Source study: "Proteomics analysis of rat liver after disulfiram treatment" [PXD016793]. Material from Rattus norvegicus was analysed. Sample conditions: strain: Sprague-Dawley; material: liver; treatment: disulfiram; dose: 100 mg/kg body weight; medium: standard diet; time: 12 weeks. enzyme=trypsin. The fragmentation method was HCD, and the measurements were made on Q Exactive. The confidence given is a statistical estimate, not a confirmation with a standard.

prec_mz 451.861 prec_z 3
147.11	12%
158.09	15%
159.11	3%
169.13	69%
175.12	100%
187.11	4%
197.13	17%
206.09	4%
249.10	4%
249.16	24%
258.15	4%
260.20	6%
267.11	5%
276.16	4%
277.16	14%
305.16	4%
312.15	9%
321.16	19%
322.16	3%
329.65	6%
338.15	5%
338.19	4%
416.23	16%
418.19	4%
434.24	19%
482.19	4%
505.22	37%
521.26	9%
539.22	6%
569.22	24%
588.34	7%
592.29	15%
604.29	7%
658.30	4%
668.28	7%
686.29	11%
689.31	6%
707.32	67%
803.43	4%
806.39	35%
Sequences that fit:
  TGEHNFVSC(cam)M(ox)R (99%)
Modifications: carbamidomethylation on C9 and oxidation on M10
Share of listed intensity explained: 35%
Bond coverage: 6 of 10
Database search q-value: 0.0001
Neutral mass: 1352.561 Da
Fragment annotation:
175.12 y1+
505.22 y4-CH4SO+
569.22 y4+
158.09 y1-NH3+
686.29 b6+
668.28 y5+
604.29 y5-CH4SO+
539.22 b5+
482.19 y3+
418.19 y3-CH4SO+
322.16 y2+